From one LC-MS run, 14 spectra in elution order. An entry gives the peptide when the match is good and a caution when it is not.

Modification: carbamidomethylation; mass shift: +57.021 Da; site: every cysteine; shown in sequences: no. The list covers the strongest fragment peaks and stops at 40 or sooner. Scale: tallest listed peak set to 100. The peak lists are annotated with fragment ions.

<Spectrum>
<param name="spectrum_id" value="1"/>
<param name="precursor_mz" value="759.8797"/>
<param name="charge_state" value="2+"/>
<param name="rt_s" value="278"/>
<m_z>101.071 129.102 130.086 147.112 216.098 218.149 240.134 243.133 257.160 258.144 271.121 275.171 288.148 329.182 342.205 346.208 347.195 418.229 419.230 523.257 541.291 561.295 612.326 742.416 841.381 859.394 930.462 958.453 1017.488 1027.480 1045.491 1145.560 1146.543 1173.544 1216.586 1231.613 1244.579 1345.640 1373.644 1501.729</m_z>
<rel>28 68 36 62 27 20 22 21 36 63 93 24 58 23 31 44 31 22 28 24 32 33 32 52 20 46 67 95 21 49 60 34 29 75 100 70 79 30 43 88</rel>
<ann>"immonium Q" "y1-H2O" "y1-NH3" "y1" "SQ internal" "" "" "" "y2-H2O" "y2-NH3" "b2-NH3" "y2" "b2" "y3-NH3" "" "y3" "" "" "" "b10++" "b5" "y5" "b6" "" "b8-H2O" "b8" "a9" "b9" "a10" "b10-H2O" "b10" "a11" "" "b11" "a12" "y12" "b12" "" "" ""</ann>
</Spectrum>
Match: MRPGVACSVSQAQK 0.99

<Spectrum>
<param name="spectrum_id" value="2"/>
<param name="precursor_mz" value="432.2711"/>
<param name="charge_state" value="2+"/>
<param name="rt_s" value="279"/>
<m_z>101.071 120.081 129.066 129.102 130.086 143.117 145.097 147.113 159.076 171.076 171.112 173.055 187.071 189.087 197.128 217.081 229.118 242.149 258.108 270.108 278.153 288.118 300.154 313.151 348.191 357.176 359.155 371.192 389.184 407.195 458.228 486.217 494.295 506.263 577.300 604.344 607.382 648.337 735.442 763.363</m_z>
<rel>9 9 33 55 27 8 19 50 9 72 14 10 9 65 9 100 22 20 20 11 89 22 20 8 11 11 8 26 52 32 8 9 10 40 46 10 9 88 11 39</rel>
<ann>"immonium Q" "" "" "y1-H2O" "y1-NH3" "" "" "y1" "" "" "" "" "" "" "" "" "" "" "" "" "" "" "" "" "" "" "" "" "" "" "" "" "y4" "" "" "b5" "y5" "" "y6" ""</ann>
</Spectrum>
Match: KQIYAIK 0.55 or KLQFSLK 0.25 or other 0.20
The fragments do not clearly separate these candidates.

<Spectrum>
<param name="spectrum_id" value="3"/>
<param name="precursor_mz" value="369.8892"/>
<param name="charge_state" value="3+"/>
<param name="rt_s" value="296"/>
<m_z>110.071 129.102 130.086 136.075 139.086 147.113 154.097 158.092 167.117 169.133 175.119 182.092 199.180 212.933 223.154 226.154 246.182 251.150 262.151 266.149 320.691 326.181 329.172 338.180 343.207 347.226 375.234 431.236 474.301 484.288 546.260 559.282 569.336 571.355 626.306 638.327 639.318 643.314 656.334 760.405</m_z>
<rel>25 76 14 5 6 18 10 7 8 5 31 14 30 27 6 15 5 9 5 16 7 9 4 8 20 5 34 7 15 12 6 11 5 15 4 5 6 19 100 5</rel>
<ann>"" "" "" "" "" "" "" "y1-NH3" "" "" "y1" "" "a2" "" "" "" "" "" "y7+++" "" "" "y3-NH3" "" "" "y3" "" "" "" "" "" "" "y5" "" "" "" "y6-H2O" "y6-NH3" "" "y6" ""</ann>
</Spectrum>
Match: IIPKPSEPAR 0.90

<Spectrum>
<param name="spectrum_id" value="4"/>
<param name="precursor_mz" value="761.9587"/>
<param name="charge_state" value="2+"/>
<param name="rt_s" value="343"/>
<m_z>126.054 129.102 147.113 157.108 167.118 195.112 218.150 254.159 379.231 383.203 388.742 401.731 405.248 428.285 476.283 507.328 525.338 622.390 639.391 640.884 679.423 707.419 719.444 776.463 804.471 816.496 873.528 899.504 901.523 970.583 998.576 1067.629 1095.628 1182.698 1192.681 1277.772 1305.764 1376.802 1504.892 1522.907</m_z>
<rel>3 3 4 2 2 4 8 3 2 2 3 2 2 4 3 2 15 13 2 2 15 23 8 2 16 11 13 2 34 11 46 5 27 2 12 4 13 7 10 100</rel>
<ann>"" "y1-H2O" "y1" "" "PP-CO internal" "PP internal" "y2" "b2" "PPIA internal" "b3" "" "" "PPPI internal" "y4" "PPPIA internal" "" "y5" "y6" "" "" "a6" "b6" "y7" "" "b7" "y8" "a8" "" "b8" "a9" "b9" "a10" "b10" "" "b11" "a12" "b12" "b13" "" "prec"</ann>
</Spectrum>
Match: RPEKPVPPPPPIAK 0.99

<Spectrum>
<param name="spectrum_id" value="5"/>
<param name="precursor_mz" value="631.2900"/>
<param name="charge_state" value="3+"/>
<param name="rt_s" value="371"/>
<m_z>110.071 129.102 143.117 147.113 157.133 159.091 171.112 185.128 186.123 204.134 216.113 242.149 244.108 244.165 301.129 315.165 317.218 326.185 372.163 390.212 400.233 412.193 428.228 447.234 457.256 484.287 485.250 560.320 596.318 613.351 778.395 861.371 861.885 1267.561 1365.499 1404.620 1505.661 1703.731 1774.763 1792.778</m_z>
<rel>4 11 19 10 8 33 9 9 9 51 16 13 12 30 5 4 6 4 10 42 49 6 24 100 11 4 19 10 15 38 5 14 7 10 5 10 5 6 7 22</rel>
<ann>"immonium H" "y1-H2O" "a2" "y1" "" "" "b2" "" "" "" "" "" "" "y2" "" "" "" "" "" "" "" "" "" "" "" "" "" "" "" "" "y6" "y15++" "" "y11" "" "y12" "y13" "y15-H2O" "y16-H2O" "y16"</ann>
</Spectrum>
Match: VASETHSEGSEYEELPK 0.99

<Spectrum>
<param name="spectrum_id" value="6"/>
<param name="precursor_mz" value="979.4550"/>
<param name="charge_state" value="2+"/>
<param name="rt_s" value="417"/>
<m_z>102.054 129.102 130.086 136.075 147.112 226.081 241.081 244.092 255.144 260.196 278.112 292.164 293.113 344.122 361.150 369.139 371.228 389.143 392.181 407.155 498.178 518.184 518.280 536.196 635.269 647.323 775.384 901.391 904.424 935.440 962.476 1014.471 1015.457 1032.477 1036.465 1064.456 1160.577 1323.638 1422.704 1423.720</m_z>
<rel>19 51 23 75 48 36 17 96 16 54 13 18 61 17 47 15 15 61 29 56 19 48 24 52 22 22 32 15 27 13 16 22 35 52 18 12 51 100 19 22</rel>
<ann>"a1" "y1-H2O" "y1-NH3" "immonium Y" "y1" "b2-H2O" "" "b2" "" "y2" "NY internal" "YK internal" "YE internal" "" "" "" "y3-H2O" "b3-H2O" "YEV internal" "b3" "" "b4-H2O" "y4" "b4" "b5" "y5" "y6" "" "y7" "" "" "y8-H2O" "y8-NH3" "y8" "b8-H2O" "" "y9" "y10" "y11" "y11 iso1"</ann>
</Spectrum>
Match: ENYEVYKQEQEEELK 0.99

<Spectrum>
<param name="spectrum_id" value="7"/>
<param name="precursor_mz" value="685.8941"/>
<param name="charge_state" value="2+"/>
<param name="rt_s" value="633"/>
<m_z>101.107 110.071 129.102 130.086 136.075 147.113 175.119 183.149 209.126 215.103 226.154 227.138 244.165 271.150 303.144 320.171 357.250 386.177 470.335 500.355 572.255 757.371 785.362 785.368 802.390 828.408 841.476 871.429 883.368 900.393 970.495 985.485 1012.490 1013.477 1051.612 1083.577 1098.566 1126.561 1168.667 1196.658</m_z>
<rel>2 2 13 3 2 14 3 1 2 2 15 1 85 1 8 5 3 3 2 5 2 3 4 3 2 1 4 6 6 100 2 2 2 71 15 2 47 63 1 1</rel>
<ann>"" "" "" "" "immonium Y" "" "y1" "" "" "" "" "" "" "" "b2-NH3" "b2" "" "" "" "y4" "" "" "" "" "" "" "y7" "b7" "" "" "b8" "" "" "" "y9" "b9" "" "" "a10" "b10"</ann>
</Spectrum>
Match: YRPIPEDVLLR 0.90

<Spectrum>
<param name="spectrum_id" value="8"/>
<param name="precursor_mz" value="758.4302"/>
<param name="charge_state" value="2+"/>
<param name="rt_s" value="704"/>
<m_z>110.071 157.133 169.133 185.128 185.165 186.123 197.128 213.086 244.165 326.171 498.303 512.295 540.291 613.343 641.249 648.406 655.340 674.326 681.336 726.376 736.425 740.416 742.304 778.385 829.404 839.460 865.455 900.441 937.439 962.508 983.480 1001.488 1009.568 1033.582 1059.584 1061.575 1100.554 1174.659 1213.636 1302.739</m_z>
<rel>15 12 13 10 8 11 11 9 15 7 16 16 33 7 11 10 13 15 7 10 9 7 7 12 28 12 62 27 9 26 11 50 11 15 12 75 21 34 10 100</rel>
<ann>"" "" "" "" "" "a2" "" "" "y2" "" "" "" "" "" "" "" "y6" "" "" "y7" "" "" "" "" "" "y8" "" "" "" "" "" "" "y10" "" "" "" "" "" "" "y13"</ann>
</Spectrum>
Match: NVPPVGILAPEANPK 0.90
Further peaks fit a co-eluting peptide: ALAFHPVEPVLVTASEDHTLK (3+, m/z 758.74): 185.13: b2; 498.30: y4; 540.29: b5; 829.40: y7; 865.46: b8; 900.44: y8; 962.51: b9; 1001.49: y9; 1061.58: b10; 1100.55: y10; 1174.66: b11; 1213.64: y11

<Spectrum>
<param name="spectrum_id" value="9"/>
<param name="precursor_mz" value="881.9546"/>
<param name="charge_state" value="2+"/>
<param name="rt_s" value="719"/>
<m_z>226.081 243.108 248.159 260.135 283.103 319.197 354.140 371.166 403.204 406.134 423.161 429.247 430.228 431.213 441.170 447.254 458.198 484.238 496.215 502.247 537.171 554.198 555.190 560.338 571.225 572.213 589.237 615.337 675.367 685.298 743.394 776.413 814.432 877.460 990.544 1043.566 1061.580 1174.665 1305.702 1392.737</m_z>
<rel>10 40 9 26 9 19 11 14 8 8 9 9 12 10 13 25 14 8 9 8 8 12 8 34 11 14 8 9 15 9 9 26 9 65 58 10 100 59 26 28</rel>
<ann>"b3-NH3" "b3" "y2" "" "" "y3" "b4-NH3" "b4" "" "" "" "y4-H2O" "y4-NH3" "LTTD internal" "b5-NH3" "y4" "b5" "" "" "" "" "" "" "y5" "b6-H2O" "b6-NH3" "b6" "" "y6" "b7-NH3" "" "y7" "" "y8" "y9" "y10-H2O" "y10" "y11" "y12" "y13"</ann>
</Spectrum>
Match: AGNQSMIALTTDLQATK 0.99

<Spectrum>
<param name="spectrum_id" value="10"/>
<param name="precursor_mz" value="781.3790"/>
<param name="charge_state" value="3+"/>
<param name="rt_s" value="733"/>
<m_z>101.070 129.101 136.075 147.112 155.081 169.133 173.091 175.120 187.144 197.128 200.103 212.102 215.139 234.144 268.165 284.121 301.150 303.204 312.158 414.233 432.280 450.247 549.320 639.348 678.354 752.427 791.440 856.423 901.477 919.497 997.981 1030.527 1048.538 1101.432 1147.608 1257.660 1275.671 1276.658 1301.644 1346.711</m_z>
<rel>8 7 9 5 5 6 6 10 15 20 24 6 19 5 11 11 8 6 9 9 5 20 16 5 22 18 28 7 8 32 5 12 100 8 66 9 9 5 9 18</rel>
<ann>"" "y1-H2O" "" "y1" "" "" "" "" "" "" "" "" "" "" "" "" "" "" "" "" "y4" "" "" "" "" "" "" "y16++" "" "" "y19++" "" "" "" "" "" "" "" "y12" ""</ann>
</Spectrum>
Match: VTM[Oxidation]PGEPVDVACGVDHMVTLAK 0.60 or other 0.40

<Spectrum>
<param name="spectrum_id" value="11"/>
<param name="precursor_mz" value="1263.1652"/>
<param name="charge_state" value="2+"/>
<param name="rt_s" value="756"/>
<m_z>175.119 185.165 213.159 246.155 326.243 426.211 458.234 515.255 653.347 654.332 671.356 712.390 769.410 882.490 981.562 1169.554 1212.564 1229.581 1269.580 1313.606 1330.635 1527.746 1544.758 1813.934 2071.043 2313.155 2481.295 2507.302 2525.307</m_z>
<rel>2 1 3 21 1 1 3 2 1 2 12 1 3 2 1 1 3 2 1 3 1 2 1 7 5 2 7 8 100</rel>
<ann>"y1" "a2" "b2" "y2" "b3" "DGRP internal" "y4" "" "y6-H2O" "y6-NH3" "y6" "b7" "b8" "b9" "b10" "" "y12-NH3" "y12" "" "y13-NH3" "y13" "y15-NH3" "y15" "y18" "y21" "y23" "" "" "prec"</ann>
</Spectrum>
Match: VLLEAGEGLVTITPTTGSDGRPDAR 0.99

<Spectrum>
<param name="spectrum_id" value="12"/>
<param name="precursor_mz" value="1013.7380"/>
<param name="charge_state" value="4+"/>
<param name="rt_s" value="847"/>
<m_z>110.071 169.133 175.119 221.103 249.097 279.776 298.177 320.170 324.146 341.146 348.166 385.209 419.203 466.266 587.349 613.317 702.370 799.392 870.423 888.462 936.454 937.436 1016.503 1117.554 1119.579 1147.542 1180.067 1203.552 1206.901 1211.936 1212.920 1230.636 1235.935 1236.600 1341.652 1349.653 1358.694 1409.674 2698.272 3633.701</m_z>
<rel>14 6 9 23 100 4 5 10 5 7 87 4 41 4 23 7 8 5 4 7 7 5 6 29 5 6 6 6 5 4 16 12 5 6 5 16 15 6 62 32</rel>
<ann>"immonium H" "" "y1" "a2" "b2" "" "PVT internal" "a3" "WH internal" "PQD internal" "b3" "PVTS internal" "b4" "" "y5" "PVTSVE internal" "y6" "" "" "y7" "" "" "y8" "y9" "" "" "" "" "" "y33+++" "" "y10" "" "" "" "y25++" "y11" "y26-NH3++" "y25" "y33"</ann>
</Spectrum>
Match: [Gln->pyro-Glu]-QHVAPVTSVEWHPQDSGVFAASGADHQITQWDLAVER 0.90

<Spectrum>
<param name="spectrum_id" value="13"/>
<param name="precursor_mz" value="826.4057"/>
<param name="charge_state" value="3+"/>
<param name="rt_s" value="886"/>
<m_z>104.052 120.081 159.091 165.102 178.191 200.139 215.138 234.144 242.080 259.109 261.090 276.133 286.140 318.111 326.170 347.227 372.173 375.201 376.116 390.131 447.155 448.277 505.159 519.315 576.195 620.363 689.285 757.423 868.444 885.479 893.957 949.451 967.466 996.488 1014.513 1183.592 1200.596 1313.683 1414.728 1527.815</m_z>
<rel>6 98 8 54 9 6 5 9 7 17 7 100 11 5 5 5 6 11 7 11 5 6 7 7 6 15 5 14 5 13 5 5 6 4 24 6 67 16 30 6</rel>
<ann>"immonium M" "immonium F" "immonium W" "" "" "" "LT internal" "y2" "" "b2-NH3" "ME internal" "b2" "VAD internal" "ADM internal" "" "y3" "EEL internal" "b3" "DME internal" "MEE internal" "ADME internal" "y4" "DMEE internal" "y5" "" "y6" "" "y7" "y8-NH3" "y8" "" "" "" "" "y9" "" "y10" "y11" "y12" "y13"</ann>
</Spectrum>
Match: FQVADMEELTIWEQHTATLSK 0.99

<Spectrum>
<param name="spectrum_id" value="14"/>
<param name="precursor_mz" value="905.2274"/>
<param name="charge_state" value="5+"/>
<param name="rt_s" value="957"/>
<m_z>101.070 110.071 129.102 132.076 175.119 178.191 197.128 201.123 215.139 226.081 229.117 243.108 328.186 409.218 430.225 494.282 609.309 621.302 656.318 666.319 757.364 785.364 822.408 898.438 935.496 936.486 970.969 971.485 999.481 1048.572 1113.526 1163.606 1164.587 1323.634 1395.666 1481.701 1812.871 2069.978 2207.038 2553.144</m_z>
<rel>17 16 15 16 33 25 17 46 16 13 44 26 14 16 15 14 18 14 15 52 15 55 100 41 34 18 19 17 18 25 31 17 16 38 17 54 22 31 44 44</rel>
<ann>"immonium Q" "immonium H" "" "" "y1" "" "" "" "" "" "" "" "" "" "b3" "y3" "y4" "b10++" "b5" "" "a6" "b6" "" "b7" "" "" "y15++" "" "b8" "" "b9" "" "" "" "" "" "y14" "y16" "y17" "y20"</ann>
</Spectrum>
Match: CLRPEELTNQMNQIEISMQHEQLEESFQELVEDYRR 0.90

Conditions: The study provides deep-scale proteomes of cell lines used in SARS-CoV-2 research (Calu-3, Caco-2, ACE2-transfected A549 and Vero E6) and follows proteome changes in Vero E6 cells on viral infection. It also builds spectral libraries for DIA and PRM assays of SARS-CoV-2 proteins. The digestion used trypsin. The data come from Orbitrap Fusion Lumos.